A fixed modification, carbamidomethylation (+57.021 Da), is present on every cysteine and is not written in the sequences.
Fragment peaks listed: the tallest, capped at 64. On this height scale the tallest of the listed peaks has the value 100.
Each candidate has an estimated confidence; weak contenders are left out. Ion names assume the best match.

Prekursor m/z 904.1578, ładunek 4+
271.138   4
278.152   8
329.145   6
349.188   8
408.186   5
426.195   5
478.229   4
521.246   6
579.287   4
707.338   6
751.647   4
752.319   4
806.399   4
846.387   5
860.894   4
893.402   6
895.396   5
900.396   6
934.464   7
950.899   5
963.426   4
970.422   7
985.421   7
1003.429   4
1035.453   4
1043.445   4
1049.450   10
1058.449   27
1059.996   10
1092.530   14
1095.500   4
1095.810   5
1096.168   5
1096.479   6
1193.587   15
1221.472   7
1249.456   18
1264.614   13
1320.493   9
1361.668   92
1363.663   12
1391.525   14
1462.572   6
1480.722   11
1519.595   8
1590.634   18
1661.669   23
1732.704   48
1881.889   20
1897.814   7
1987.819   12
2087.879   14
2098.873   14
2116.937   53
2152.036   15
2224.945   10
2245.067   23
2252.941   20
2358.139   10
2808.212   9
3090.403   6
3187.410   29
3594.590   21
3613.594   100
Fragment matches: 278.152 = y2 +MK, 349.188 = y3 +A, 478.229 = y4 +E, 579.287 = y5 +T, 806.399 = y7 +VQ, 934.464 = y9 +GA, 1092.530 = y11 +GT, 1193.587 = y12 +T, 1264.614 = y13 +A, 1361.668 = y14 +P, 1881.889 = y19, 2152.036 = y23, 1095.810 = y36^3, 846.387 = y37^4 +P, 329.145 = b4, 426.195 = b5 +P, 707.338 = b8 +PPS, 1249.456 = b14, 1320.493 = b15 +A, 1391.525 = b16 +A, 1462.572 = b17 +A, 1519.595 = b18 +G, 1590.634 = b19 +A, 1661.669 = b20 +A, 1732.704 = b21 +A, 1987.819 = b24 +PAS, 2252.941 = b26 +QH, 2808.212 = b33, 1480.722 = y15-H2O, 408.186 = b5-H2O, 2098.873 = b25-NH3, 1221.472 = a14, 2224.945 = a26, 3613.594 = precursor, 271.138 = AAAG internal, 521.246 = PASQH internal
Peptide call: SSGPPPPSGSSGSEAAAGAAAPASQHPATGTGAVQTEAMK + a calcium ion in place of two protons (+37.947 Da) (site open) (probable)
Measured neutral mass: 3612.602 Da

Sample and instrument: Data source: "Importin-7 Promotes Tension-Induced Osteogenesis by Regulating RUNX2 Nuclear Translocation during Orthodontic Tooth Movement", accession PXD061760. Sampled organism(s): Rattus norvegicus. Sample details: material: bone marrow mesenchymal stem cells (lysate); pull-down: anti-IPO7 antibody; extract: immunoprecipitate. Proteins were subjected to digestion with trypsin. Spectra were acquired on Q Exactive. Processing: isotope clusters collapsed and converted to charge 1; other peaks left as measured.